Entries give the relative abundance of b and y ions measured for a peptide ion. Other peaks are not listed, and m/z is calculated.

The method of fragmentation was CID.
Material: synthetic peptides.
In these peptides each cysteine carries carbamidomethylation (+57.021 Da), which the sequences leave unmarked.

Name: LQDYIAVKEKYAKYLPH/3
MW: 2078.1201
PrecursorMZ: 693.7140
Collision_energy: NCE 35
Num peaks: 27
242.150 4 b2
253.130 5 y2
357.177 4 b3
366.214 1 y3
446.240 2 y7++
510.287 3 y8++
520.240 2 b4
529.277 3 y4
574.809 4 y9++
633.324 1 b5
638.856 7 y10++
657.372 3 y5
676.366 6 b11++
723.909 14 y12++
728.409 3 y6
775.932 4 b13++
780.451 7 y13++
803.430 1 b7
857.464 2 b14++
861.983 20 y14++
891.472 5 y7
914.006 14 b15++
919.496 100 y15++
931.525 1 b8
962.533 10 b16++
983.525 7 y16++
1060.567 2 b9

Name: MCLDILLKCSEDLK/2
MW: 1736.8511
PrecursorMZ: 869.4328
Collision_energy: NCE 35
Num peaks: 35
260.197 18 y2
292.078 14 b2
375.224 16 y3
405.162 9 b3
440.216 3 y7++
494.272 1 b8++
496.758 5 y8++
504.266 6 y4
520.189 32 b4
574.287 4 b9++
591.298 22 y5
609.842 23 y10++
617.803 4 b10++
633.273 27 b5
667.355 12 y11++
682.325 5 b11++
723.897 34 y12++
739.838 12 b12++
746.358 47 b6
751.329 100 y6
796.380 5 b13++
803.913 44 y13++
859.442 86 b7
879.424 64 y7
987.537 10 b8
992.508 100 y8
1105.592 92 y9
1147.567 17 b9
1218.676 44 y10
1234.599 5 b10
1333.703 39 y11
1363.642 21 b11
1446.787 17 y12
1478.669 100 b12
1591.753 19 b13

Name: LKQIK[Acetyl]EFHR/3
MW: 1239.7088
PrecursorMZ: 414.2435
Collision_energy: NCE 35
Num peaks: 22
156.593 1 y2++
175.119 9 y1
230.127 13 y3++
242.186 18 b2
294.648 3 y4++
312.178 19 y2
327.221 10 b5++
370.245 12 b3
379.701 37 y5++
391.742 4 b6++
436.243 23 y6++
459.246 25 y3
465.276 2 b7++
483.329 13 b4
500.272 100 y7++
533.806 6 b8++
564.320 65 y8++
588.289 34 y4
653.434 4 b5
758.394 7 y5
782.477 6 b6
929.545 1 b7

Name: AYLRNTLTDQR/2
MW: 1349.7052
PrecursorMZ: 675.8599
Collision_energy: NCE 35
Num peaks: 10
303.178 58 y2
504.293 2 b4
519.252 2 y4
632.336 2 y5
733.384 1 y6
832.468 2 b7
847.427 4 y7
933.515 2 b8
1048.542 100 b9
1176.601 2 b10

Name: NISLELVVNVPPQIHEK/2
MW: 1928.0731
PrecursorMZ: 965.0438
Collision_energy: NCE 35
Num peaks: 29
413.214 3 y3
526.298 2 y4
557.293 2 b5
630.359 2 y11++
654.357 3 y5
670.377 6 b6
686.901 2 y12++
751.410 11 y6
769.445 13 b7
807.964 3 y14++
848.462 100 y7
851.480 8 y15++
868.514 10 b8
891.991 2 b16++
908.022 3 y16++
947.531 74 y8
982.557 6 b9
1061.574 26 y9
1081.625 41 b10
1160.642 25 y10
1259.711 11 y11
1275.731 1 b12
1372.795 7 y12
1403.789 1 b13
1501.837 4 y13
1516.873 2 b14
1653.932 1 b15
1701.953 1 y15
1782.975 3 b16

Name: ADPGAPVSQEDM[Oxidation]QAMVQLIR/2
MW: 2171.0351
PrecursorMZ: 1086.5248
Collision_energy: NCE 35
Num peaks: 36
341.146 1 b4
401.287 2 y3
412.183 3 b5
529.346 7 y4
608.304 1 b7
610.810 3 y10++
628.414 4 y5
695.336 3 b8
739.361 3 y12++
759.455 6 y6
782.877 1 y13++
823.394 5 b9
830.492 3 y7
832.411 2 y14++
880.937 34 y15++
916.456 10 y16++
944.966 4 y17++
952.437 4 b10
958.550 9 y8
993.493 100 y18++
1051.006 7 y19++
1067.464 2 b11
1105.586 5 y9
1214.499 3 b12
1220.613 5 y10
1342.558 3 b13
1349.655 7 y11
1413.595 3 b14
1477.714 2 y12
1544.636 3 b15
1564.746 7 y13
1643.704 5 b16
1663.814 1 y14
1760.867 7 y15
1771.763 2 b17
1997.931 3 b19

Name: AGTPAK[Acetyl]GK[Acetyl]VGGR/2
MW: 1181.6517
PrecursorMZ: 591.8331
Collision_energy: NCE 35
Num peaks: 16
230.114 1 b3
232.140 1 y2
289.162 9 y3
388.230 6 y4
398.203 1 b5
477.280 100 y9++
527.804 14 y10++
558.336 2 y5
568.309 5 b6
615.357 16 y6
785.463 5 y7
795.436 2 b8
856.500 3 y8
894.504 5 b9
951.526 1 b10
953.553 6 y9

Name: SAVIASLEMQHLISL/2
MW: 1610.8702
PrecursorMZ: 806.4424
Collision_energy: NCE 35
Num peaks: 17
582.361 2 y5
584.295 37 b11++
640.837 35 b12++
642.382 3 b7
697.379 100 b13++
710.420 2 y6
727.408 3 y13++
740.895 26 b14++
762.926 3 y14++
771.425 3 b8
841.460 2 y7
902.465 1 b9
970.503 2 y8
1030.524 2 b10
1167.583 6 b11
1280.667 16 b12
1393.751 12 b13